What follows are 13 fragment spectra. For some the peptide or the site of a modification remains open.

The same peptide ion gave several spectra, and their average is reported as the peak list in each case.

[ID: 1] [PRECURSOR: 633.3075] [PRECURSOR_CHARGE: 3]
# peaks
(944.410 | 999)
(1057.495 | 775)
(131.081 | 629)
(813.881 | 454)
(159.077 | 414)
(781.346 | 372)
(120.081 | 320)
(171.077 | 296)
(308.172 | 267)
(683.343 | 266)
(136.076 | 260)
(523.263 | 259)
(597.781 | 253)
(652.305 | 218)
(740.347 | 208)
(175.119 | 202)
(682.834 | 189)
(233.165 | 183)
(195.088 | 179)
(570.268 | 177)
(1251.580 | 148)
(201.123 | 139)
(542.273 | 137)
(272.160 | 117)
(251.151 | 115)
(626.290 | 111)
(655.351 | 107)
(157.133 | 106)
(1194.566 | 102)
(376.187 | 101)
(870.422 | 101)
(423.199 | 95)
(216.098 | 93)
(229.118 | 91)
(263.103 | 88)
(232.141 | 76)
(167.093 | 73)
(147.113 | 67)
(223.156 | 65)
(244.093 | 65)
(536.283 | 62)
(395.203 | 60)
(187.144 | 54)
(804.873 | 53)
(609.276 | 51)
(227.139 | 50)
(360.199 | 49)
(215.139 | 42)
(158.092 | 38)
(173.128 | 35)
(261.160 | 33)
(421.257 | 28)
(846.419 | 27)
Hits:
1. SAIFDLGHLYEEYQGR (prob. 0.99)
Organism: Homo sapiens
Peak annotations:
| m/z | ion |
|---|---|
| 175.119 | y1 |
| 232.141 | y2 |
| 360.199 | y3 |
| 523.263 | y4 |
| 652.305 | y5 |
| 781.346 | y6 |
| 944.410 | y7 |
| 1057.495 | y8 |
| 597.781 | y9²⁺ |
| 1251.580 | y10 |
| 626.290 | y10²⁺ |
| 682.834 | y11²⁺ |
| 740.347 | y12²⁺ |
| 813.881 | y13²⁺ |
| 870.422 | y14²⁺ |
| 159.077 | b2 |
| 272.160 | b3 |
| 158.092 | y1-NH3 |
| 804.873 | y13-H2O²⁺ |
| 131.081 | a2 |
| 167.093 | internal-GH-CO |
| 195.088 | internal-GH |
| 201.123 | internal-DL-CO |
| 223.156 | internal-HL-CO |
| 229.118 | internal-DL |
| 233.165 | internal-IF-CO |
| 251.151 | internal-HL |
| 261.160 | internal-IF |
| 263.103 | internal-FD |
| 308.172 | internal-LGH |
| 376.187 | internal-IFD |
| 421.257 | internal-LGHL |
| 423.199 | internal-DLGH |
| 120.081 | imm. F |
| 136.076 | imm. Y |
| 683.343 | y11²⁺ iso1 |

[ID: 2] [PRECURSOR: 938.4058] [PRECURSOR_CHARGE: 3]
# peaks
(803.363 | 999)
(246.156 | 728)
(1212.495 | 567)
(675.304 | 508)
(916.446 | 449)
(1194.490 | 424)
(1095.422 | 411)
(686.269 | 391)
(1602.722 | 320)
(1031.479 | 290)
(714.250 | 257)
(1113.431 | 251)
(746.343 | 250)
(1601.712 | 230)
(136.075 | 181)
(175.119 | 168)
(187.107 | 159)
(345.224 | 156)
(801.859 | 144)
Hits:
1. DVSC[Carbamidomethyl]DHPSNTVPSGSNQDLGAGAGEDAR (prob. 0.90)
Organism: Homo sapiens
Peak annotations:
| m/z | ion |
|---|---|
| 175.119 | y1 |
| 246.156 | y2 |
| 675.304 | y7 |
| 746.343 | y8 |
| 803.363 | y9 |
| 916.446 | y10 |
| 1031.479 | y11 |
| 1601.712 | y17 |
| 714.250 | b6 |
| 1113.431 | b10 |
| 1212.495 | b11 |
| 1095.422 | b10-H2O |
| 1194.490 | b11-H2O |
| 187.107 | a2 |
| 1602.722 | y17 iso1 |

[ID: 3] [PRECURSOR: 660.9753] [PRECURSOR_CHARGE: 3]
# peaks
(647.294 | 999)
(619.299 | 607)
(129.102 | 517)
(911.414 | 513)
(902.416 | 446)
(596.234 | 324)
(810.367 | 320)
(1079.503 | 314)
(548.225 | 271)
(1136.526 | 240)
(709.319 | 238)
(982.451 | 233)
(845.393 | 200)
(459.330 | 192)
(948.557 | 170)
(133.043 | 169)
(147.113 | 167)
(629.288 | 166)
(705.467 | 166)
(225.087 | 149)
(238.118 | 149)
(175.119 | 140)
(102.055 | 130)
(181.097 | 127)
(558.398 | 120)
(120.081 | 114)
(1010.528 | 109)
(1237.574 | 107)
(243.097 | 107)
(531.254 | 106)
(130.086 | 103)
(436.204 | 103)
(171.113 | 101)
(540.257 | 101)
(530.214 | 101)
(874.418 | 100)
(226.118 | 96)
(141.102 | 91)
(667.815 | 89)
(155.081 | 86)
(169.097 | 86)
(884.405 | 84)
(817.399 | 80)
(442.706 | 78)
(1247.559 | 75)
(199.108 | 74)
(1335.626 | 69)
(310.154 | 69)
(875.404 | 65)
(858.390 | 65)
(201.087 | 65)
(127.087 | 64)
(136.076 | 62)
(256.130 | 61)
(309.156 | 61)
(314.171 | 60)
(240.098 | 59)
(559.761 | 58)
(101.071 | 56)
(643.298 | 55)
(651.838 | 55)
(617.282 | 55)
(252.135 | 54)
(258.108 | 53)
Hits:
1. SRGC[Carbamidomethyl]SVPTGPATTIC[Carbamidomethyl]SSDK (prob. 0.99)
Organism: Homo sapiens
Peak annotations:
| m/z | ion |
|---|---|
| 147.113 | y1 |
| 436.204 | y4 |
| 596.234 | y5 |
| 709.319 | y6 |
| 810.367 | y7 |
| 911.414 | y8 |
| 982.451 | y9 |
| 1079.503 | y10 |
| 540.257 | y10²⁺ |
| 1136.526 | y11 |
| 1237.574 | y12 |
| 667.815 | y13²⁺ |
| 548.225 | b5 |
| 647.294 | b6 |
| 845.393 | b8 |
| 902.416 | b9 |
| 129.102 | y1-H2O |
| 130.086 | y1-NH3 |
| 531.254 | y10-H2O²⁺ |
| 559.761 | y11-H2O²⁺ |
| 530.214 | b5-H2O |
| 629.288 | b6-H2O |
| 884.405 | b9-H2O |
| 442.706 | b9-H2O²⁺ |
| 619.299 | a6 |
| 817.399 | a8 |
| 874.418 | a9 |
| 127.087 | internal-GP-CO |
| 141.102 | internal-PA-CO |
| 155.081 | internal-GP |
| 169.097 | internal-PA |
| 171.113 | internal-PT-CO |
| 181.097 | internal-PT-H2O |
| 199.108 | internal-PT |
| 226.118 | internal-GPA |
| 238.118 | internal-PTG-H2O |
| 256.130 | internal-PTG |
| 133.043 | imm. C(cam) |

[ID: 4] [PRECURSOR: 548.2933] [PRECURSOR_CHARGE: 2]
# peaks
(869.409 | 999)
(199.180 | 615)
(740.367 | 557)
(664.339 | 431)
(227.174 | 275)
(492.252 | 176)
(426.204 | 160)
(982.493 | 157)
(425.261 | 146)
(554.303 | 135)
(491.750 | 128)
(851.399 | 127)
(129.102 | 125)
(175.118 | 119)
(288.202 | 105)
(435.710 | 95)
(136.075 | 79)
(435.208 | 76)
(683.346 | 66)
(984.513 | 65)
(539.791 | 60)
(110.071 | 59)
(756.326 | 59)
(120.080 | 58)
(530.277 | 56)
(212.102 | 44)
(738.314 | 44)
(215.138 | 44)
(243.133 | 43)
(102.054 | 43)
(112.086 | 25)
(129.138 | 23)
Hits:
1. LLEGEEHRL (prob. 0.99)
Peak annotations:
| m/z | ion |
|---|---|
| 288.202 | y2 |
| 425.261 | y3 |
| 554.303 | y4 |
| 683.346 | y5 |
| 740.367 | y6 |
| 869.409 | y7 |
| 435.208 | y7²⁺ |
| 982.493 | y8 |
| 491.750 | y8²⁺ |
| 227.174 | b2 |
| 851.399 | y7-H2O |
| 426.204 | y7-H2O²⁺ |
| 199.180 | a2 |
| 215.138 | internal-LE-CO |
| 243.133 | internal-LE |
| 102.054 | imm. E |
| 110.071 | imm. H |
| 112.086 | imm. R-NH3 |

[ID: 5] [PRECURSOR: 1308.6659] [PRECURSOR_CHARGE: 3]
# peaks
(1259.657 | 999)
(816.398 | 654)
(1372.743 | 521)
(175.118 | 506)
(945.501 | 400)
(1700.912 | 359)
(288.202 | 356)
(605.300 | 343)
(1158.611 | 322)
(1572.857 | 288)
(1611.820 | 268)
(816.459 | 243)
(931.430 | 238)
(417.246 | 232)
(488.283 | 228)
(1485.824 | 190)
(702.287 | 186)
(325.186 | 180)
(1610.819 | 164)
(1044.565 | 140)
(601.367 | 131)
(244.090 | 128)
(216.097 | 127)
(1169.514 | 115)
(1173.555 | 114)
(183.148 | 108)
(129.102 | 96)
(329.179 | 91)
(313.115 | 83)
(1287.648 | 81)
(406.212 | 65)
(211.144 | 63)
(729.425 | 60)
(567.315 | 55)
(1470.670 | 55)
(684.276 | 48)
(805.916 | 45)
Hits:
1. SLENTLTESEARYSSQLSQVQSLITNVESQLAEIR (prob. 0.90)
Peak annotations:
| m/z | ion |
|---|---|
| 175.118 | y1 |
| 288.202 | y2 |
| 417.246 | y3 |
| 488.283 | y4 |
| 601.367 | y5 |
| 729.425 | y6 |
| 816.459 | y7 |
| 945.501 | y8 |
| 1044.565 | y9 |
| 1158.611 | y10 |
| 1259.657 | y11 |
| 1372.743 | y12 |
| 1485.824 | y13 |
| 1572.857 | y14 |
| 1700.912 | y15 |
| 216.097 | internal-NT |
| 244.090 | internal-EN |
| 329.179 | internal-NTL |

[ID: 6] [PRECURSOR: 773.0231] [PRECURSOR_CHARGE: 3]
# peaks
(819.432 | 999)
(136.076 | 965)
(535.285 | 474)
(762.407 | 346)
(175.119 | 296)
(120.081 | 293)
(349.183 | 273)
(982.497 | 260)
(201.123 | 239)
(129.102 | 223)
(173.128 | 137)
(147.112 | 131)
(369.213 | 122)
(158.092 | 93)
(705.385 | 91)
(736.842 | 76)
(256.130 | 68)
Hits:
1. SSVLAGGSC[Carbamidomethyl]C[Carbamidomethyl]APSTYGGGLSVSSR (prob. 0.90)
Peak annotations:
| m/z | ion |
|---|---|
| 175.119 | y1 |
| 349.183 | y3 |
| 535.285 | y5 |
| 705.385 | y7 |
| 762.407 | y8 |
| 819.432 | y9 |
| 982.497 | y10 |
| 158.092 | y1-NH3 |
| 256.130 | b3-H2O |
| 369.213 | b4-H2O |
| 173.128 | internal-LS-CO |
| 201.123 | internal-LS |
| 136.076 | imm. Y |

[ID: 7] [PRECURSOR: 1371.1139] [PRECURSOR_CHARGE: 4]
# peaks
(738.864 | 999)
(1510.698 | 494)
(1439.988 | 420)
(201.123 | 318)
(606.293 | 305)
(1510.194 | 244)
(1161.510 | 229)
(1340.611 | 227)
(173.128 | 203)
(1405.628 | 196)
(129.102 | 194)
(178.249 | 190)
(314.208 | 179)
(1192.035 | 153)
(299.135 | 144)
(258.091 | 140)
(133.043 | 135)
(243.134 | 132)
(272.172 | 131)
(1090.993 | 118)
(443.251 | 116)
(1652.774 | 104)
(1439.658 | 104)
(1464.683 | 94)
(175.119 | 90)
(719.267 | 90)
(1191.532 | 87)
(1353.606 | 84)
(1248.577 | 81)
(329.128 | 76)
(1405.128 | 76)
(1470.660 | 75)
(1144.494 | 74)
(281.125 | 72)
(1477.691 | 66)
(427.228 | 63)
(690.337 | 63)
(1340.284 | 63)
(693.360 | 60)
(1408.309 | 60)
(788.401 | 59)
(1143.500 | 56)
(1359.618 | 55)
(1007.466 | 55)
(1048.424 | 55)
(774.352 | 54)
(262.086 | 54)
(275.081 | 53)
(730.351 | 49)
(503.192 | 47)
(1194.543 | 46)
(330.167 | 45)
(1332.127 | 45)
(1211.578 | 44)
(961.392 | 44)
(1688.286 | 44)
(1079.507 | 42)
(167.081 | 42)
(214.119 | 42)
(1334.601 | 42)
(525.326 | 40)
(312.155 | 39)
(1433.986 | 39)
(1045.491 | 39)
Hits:
1. LLESEDC[Carbamidomethyl]NLPSNPC[Carbamidomethyl]ATTNAC[Carbamidomethyl]SKPIGPC[Carbamidomethyl]LSNPC[Carbamidomethyl]TSC[Carbamidomethyl]VPPAPC[Carbamidomethyl]TPC[Carbamidomethyl]APRPR (prob. 0.90)
Organism: Homo sapiens
Peak annotations:
| m/z | ion |
|---|---|
| 175.119 | y1 |
| 272.172 | y2 |
| 525.326 | y4 |
| 427.228 | y7²⁺ |
| 1211.578 | y10 |
| 606.293 | y10²⁺ |
| 690.337 | y12²⁺ |
| 738.864 | y13²⁺ |
| 788.401 | y14²⁺ |
| 1090.993 | y19²⁺ |
| 1191.532 | y21²⁺ |
| 1405.128 | y25²⁺ |
| 1510.194 | y27²⁺ |
| 443.251 | b4 |
| 961.392 | b8 |
| 1194.543 | y10-NH3 |
| 730.351 | y13-NH3²⁺ |
| 1405.628 | b26-NH3²⁺ |
| 281.125 | internal-PSN-H2O |
| 299.135 | internal-PSN |
| 312.155 | internal-LES-H2O |
| 329.128 | internal-PC[Carbamidomethyl]A |
| 330.167 | internal-LES |
| 503.192 | internal-DC[Carbamidomethyl]NL |
| 133.043 | imm. C(cam) |
| 1192.035 | y21²⁺ iso1 |
| 1510.698 | y27²⁺ iso1 |

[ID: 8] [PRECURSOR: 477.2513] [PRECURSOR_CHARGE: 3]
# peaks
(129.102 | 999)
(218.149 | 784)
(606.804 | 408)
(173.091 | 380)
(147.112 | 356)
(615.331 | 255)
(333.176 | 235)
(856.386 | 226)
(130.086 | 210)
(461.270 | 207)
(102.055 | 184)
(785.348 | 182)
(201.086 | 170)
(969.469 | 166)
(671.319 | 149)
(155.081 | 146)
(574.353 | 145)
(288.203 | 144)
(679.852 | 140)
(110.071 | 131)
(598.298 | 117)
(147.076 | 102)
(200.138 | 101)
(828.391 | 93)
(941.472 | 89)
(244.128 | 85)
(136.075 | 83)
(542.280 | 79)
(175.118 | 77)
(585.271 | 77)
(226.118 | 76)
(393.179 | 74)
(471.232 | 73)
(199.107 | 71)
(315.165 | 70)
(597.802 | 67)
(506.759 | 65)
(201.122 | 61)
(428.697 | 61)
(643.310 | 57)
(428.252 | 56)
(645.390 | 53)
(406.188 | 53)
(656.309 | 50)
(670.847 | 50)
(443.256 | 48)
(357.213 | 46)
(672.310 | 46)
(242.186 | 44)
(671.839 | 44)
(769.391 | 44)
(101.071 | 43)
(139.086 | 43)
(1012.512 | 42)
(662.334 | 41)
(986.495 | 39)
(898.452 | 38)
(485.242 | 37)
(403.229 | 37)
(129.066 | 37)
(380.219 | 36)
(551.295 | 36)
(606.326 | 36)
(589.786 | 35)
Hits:
1. AEQRGENALKDAK (prob. 0.99)
Organism: Homo sapiens
Peak annotations:
| m/z | ion |
|---|---|
| 147.112 | y1 |
| 218.149 | y2 |
| 333.176 | y3 |
| 461.270 | y4 |
| 574.353 | y5 |
| 645.390 | y6 |
| 380.219 | y7²⁺ |
| 615.331 | y11²⁺ |
| 679.852 | y12²⁺ |
| 201.086 | b2 |
| 485.242 | b4 |
| 785.348 | b7 |
| 393.179 | b7²⁺ |
| 856.386 | b8 |
| 428.697 | b8²⁺ |
| 969.469 | b9 |
| 606.804 | b11²⁺ |
| 129.102 | y1-H2O |
| 130.086 | y1-NH3 |
| 200.138 | y2-H2O |
| 201.122 | y2-NH3 |
| 315.165 | y3-H2O |
| 443.256 | y4-H2O |
| 606.326 | y11-H2O²⁺ |
| 670.847 | y12-H2O²⁺ |
| 173.091 | a2 |
| 828.391 | a8 |
| 941.472 | a9 |
| 242.186 | internal-LK |
| 244.128 | internal-KD |
| 357.213 | internal-LKD |
| 428.252 | internal-ALKD |
| 471.232 | internal-EQRG |
| 101.071 | imm. Q |
| 102.055 | imm. E |

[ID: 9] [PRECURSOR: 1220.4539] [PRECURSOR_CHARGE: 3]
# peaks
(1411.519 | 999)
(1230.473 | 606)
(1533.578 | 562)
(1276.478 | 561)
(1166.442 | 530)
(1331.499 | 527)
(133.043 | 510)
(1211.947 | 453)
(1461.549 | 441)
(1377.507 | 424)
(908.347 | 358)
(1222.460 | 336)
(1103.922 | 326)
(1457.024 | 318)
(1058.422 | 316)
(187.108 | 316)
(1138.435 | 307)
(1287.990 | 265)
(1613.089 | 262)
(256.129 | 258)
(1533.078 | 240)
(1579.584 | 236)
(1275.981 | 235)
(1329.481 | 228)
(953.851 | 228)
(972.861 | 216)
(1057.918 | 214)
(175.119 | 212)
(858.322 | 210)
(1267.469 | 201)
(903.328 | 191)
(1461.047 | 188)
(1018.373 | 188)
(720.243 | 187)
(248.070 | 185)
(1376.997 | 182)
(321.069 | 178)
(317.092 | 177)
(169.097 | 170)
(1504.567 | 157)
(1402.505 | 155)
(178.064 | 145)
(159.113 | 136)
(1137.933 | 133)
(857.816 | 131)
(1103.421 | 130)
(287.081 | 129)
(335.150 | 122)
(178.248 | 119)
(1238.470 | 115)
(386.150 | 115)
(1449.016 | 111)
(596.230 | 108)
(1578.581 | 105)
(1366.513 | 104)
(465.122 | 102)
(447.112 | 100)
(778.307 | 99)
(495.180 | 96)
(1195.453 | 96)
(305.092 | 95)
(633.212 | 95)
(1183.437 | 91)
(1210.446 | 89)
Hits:
1. VSSC[Carbamidomethyl]C[Carbamidomethyl]GSVC[Carbamidomethyl]SDQSC[Carbamidomethyl]GQGLGQESC[Carbamidomethyl]C[Carbamidomethyl]RPSC[Carbamidomethyl]C[Carbamidomethyl]QTT (prob. 0.60)
2. something else (prob. 0.40)
Peak annotations:
| m/z | ion |
|---|---|
| 1329.481 | y10 |
| 1461.549 | y25²⁺ |
| 1533.578 | y27²⁺ |
| 187.108 | b2 |
| 1222.460 | y21-NH3²⁺ |
| 169.097 | b2-H2O |
| 256.129 | b3-H2O |
| 633.212 | b6-H2O |
| 720.243 | b7-H2O |
| 159.113 | a2 |
| 133.043 | imm. C(cam) |

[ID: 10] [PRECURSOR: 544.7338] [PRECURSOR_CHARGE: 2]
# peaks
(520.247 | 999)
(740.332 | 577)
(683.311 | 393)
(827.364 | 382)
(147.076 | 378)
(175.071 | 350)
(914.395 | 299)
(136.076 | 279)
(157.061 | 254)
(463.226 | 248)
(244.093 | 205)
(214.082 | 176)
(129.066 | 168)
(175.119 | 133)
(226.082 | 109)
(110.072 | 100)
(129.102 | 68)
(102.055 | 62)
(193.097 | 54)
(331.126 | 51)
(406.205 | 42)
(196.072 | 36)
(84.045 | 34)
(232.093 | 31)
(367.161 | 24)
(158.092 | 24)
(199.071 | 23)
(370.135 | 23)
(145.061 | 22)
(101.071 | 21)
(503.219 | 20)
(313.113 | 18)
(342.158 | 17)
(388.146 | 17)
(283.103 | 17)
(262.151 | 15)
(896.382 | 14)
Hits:
1. SSSSGYGGGSSR (prob. 0.99)
Organism: Homo sapiens
Peak annotations:
| m/z | ion |
|---|---|
| 175.119 | y1 |
| 262.151 | y2 |
| 406.205 | y4 |
| 463.226 | y5 |
| 520.247 | y6 |
| 683.311 | y7 |
| 342.158 | y7²⁺ |
| 740.332 | y8 |
| 827.364 | y9 |
| 914.395 | y10 |
| 175.071 | b2 |
| 158.092 | y1-NH3 |
| 503.219 | y6-NH3 |
| 896.382 | y10-H2O |
| 157.061 | b2-H2O |
| 244.093 | b3-H2O |
| 331.126 | b4-H2O |
| 388.146 | b5-H2O |
| 147.076 | a2 |
| 145.061 | internal-SG |
| 214.082 | internal-SSG-H2O |
| 232.093 | internal-SSG |
| 136.076 | imm. Y |

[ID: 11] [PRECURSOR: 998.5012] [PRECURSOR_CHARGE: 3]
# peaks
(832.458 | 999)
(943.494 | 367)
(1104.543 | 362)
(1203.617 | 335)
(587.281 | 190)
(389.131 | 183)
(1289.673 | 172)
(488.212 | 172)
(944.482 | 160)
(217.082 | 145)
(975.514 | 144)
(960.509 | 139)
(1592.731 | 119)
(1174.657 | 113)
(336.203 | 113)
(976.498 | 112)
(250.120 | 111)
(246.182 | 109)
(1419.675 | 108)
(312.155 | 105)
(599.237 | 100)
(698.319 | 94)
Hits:
1. VVHPNLWEEVTDGDLDTLQPFENVVK (prob. 0.90)
Organism: Homo sapiens
Peak annotations:
| m/z | ion |
|---|---|
| 246.182 | y2 |
| 832.458 | y7 |
| 960.509 | y8 |
| 1174.657 | y10 |
| 1289.673 | y11 |
| 336.203 | b3 |
| 975.514 | b8 |
| 1104.543 | b9 |
| 1203.617 | b10 |
| 1419.675 | b12 |
| 943.494 | y8-NH3 |
| 217.082 | internal-TD |
| 389.131 | internal-TDGD |
| 488.212 | internal-PFEN |
| 587.281 | internal-PFENV |
| 944.482 | y8-NH3 iso1 |

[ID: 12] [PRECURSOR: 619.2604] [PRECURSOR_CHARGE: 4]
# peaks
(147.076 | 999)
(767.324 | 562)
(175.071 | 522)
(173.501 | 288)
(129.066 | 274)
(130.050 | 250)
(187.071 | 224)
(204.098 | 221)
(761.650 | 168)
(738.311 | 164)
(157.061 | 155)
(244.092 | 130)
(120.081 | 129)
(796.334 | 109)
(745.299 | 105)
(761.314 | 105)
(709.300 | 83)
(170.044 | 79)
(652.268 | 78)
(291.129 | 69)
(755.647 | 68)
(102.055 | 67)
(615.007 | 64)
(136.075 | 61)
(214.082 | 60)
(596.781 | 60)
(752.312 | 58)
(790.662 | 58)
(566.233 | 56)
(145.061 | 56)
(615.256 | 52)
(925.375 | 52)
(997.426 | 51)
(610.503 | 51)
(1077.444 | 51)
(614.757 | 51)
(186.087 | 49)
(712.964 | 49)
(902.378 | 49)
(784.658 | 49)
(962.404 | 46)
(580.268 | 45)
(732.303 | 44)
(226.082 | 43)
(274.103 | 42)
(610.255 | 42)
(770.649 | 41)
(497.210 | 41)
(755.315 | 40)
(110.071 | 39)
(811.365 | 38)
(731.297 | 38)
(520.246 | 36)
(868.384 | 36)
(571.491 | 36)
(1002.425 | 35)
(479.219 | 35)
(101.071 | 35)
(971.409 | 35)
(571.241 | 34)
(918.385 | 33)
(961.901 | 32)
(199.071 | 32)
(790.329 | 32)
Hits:
1. SSSSGQHGSGLGESSGFGHHESSSGQ (prob. 0.99)
Organism: Homo sapiens
Peak annotations:
| m/z | ion |
|---|---|
| 147.076 | y1 |
| 204.098 | y2 |
| 291.129 | y3 |
| 731.297 | y7 |
| 925.375 | y9 |
| 652.268 | y13²⁺ |
| 745.299 | y15²⁺ |
| 902.378 | y19²⁺ |
| 709.300 | y22³⁺ |
| 738.311 | y23³⁺ |
| 767.324 | y24³⁺ |
| 796.334 | y25³⁺ |
| 175.071 | b2 |
| 129.066 | y1-H2O |
| 130.050 | y1-NH3 |
| 186.087 | y2-H2O |
| 187.071 | y2-NH3 |
| 274.103 | y3-NH3 |
| 961.901 | y20-H2O²⁺ |
| 962.404 | y20-NH3²⁺ |
| 157.061 | b2-H2O |
| 244.092 | b3-H2O |
| 614.757 | precursor-H2O⁴⁺ |
| 615.007 | precursor-NH3⁴⁺ |
| 145.061 | internal-SG |
| 479.219 | internal-FGHH |
| 101.071 | imm. Q |
| 102.055 | imm. E |
| 110.071 | imm. H |
| 120.081 | imm. F |
| 615.256 | precursor-NH3⁴⁺ iso1 |

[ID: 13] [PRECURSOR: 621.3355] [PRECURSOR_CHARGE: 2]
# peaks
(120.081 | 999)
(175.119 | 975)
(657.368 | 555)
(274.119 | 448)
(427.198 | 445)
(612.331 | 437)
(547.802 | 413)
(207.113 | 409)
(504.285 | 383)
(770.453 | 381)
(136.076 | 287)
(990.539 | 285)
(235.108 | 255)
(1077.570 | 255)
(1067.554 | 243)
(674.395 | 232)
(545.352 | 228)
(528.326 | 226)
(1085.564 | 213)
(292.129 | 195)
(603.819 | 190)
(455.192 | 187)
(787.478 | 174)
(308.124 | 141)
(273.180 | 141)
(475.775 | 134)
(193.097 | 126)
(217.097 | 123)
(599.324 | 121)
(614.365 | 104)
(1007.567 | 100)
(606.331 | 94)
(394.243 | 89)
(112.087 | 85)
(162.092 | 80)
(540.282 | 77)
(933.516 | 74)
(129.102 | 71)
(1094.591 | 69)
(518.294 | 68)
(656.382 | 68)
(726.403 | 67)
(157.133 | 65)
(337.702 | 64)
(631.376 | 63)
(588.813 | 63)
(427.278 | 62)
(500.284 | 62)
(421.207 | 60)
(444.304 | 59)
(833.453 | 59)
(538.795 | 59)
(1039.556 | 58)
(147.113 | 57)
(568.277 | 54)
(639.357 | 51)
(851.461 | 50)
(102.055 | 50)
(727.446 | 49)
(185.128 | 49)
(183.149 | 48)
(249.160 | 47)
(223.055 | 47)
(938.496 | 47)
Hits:
1. FSGYIETLRR (prob. 0.99)
Organism: Homo sapiens
Peak annotations:
| m/z | ion |
|---|---|
| 175.119 | y1 |
| 444.304 | y3 |
| 545.352 | y4 |
| 674.395 | y5 |
| 337.702 | y5²⁺ |
| 787.478 | y6 |
| 394.243 | y6²⁺ |
| 475.775 | y7²⁺ |
| 1007.567 | y8 |
| 504.285 | y8²⁺ |
| 1094.591 | y9 |
| 547.802 | y9²⁺ |
| 235.108 | b2 |
| 292.129 | b3 |
| 455.192 | b4 |
| 568.277 | b5 |
| 1067.554 | b9 |
| 427.278 | y3-NH3 |
| 528.326 | y4-NH3 |
| 656.382 | y5-H2O |
| 657.368 | y5-NH3 |
| 770.453 | y6-NH3 |
| 933.516 | y7-NH3 |
| 990.539 | y8-NH3 |
| 1077.570 | y9-NH3 |
| 538.795 | y9-H2O²⁺ |
| 217.097 | b2-H2O |
| 274.119 | b3-H2O |
| 207.113 | a2 |
| 427.198 | a4 |
| 540.282 | a5 |
| 1039.556 | a9 |
| 612.331 | precursor-H2O²⁺ |
| 308.124 | internal-SGY |
| 421.207 | internal-SGYI |
| 500.284 | internal-ETLR |
| 102.055 | imm. E |
| 112.087 | imm. R-NH3 |
| 120.081 | imm. F |
| 136.076 | imm. Y |

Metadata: The sample was taken from Homo sapiens. Peptide fragmentation: HCD.